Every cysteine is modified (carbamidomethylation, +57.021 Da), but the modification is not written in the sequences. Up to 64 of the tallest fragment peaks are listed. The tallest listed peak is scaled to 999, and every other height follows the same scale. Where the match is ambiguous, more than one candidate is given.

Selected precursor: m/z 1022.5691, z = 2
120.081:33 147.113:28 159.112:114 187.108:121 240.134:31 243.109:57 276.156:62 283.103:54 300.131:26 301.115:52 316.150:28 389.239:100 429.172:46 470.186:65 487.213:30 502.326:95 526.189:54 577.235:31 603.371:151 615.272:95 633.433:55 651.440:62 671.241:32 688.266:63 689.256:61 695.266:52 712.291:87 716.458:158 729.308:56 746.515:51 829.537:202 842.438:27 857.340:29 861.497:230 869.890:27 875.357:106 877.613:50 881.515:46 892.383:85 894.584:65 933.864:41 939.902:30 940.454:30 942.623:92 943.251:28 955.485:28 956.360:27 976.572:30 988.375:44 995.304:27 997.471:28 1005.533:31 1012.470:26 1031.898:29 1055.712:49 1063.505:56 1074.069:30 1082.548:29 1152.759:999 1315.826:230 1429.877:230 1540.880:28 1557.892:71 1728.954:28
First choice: SVEGNQNYPLLLLTLLEK, 99%
Calculated mass: 2043.1252 Da | Matched intensity: 69% | From protein: Exportin-2 (CSE1L, P55060) | Taxon: Homo sapiens
Peak identities: 147.113 = y1, 276.156 = y2, 389.239 = y3, 502.326 = y4, 603.371 = y5, 716.458 = y6, 829.537 = y7, 942.623 = y8, 1055.712 = y9, 1152.759 = y10, 1315.826 = y11, 1429.877 = y12, 187.108 = b2, 316.150 = b3, 487.213 = b5, 615.272 = b6, 729.308 = b7, 892.383 = b8, 1540.880 = y13-NH3, 470.186 = b5-NH3, 712.291 = b7-NH3, 875.357 = b8-NH3, 159.112 = a2, 243.109 = internal NQ, 283.103 = internal EGN-H2O, 300.131 = internal GNQ, 301.115 = internal EGN, 429.172 = internal EGNQ, 651.440 = internal PLLLLT

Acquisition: The biological material was derived from Homo sapiens. Experimental condition: run type: fraction series; strain: HEK293; material: cells; fraction: 09. Fragmentation | HCD.